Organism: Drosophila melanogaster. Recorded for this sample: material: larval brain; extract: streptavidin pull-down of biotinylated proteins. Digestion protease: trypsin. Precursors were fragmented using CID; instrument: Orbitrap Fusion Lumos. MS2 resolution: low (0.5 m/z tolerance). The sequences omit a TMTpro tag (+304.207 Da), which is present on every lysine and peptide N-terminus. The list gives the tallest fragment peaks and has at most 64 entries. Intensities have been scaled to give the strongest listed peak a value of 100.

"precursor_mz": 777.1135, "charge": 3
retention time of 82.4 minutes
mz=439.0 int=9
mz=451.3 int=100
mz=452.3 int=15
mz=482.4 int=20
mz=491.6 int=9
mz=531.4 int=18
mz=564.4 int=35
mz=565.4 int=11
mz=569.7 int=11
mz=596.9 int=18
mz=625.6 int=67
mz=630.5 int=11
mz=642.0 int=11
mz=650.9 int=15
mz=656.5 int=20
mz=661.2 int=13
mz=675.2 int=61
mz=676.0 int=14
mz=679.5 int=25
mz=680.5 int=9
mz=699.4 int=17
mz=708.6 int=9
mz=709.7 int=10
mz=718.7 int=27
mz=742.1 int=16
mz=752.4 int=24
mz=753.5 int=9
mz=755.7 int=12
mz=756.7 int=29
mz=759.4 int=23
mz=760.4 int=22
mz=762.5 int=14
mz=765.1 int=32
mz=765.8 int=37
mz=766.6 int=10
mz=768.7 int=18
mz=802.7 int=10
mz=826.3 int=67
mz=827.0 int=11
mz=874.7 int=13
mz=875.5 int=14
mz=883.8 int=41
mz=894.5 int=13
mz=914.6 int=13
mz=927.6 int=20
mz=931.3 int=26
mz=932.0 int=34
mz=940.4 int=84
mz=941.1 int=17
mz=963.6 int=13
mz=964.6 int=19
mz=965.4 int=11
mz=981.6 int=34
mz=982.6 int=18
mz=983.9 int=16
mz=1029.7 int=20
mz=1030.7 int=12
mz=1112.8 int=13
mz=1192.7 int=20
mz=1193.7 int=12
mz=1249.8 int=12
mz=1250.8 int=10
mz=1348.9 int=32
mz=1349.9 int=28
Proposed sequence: LIVGNLDYGVSNTDIK, probability 0.99
Modified residues: only the fixed ones
Theoretical neutral mass: 2328.3186 Da
Precursor mass error: +0.0 ppm
Explained intensity: 65%
Species: Drosophila melanogaster
Observed mass: 2328.319 Da
Fragment assignments:
- 451.3: y1
- 940.4: b15^2+
- 826.3: b13^2+
- 625.6: b9^2+
- 675.2: b10^2+
- 883.8: b14^2+
- 564.4: y2
- 981.6: y6
- 765.1: y11^2+
- 1348.9: b10
- 1349.9: b10 M+1
- 718.7: b11^2+
- 679.5: y3
- 1192.7: b8
- 1029.7: b7
- 964.6: y6-NH3
- 596.9: b8^2+
- 531.4: b2
- 982.6: y6 M+1
- 650.9: y9^2+
- 452.3: y1 M+1
- 762.5: y4-H2O
- 894.5: y5
- 914.6: b6
- 963.6: y6-H2O
- 1249.8: b9
- 1193.7: b8 M+1
- 1030.7: b7 M+1
- 565.4: y2 M+1
- 965.4: y6-NH3 M+1
- 630.5: b3
- 1250.8: b9 M+1
- 491.6: y6^2+
- 680.5: y3 M+1
- 708.6: y10^2+